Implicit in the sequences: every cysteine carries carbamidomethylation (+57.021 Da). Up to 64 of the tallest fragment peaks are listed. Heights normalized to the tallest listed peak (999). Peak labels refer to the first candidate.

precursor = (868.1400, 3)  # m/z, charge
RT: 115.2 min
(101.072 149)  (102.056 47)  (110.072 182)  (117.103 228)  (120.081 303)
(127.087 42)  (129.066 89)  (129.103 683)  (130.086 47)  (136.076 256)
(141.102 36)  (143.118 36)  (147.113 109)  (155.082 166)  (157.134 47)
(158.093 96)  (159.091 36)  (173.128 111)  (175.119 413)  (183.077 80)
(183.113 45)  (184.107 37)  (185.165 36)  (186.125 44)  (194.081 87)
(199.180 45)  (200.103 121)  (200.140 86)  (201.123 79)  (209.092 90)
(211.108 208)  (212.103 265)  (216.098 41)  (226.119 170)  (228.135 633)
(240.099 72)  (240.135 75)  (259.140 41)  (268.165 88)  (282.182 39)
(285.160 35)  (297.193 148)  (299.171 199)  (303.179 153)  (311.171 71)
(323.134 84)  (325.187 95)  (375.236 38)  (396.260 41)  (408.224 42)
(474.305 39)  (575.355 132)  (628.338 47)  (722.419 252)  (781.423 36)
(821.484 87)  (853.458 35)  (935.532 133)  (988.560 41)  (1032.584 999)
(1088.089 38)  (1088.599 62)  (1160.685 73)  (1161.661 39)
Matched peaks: 175.12 = y1; 375.24 = y3; 474.31 = y4; 575.36 = y5; 722.42 = y6; 821.48 = y7; 935.53 = y8; 1032.58 = y9; 1160.69 = y10; 1088.60 = y20++; 228.14 = b2; 299.17 = b3; 158.09 = y1-NH3; 259.14 = y2-NH3; 853.46 = y15-H2O++; 211.11 = b2-NH3; 200.14 = a2; 127.09 = internal GP-CO; 155.08 = internal GP; 173.13 = internal TV-CO; 183.11 = internal TV-H2O; 184.11 = internal PN-CO; 200.10 = internal QA; 201.12 = internal TV; 212.10 = internal PN; 268.17 = internal PGL; 311.17 = internal PNV; 325.19 = internal GPGL; 396.26 = internal PGLK; 101.07 = immonium Q; 102.06 = immonium E; 120.08 = immonium F
Candidate peptides: {"VQAQGPGLKEAFTN[+0.9840]KPNVFTVVTR": "75%", "VQAQ[+0.9840]GPGLKEAFTNKPNVFTVVTR": "20%"}
Too few site-determining ions to place the modification firmly.
Taxon: Homo sapiens; Observed mass: 2601.398 Da

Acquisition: Derived from Homo sapiens. Cells stimulated with interleukin 1-beta, fractionated into cytoplasmic fraction; proteins digested for bottom-up data-dependent LC-MS/MS on a Q Exactive Orbitrap; MaxQuant label-free quantification. The digestion used trypsin. The method of fragmentation was HCD.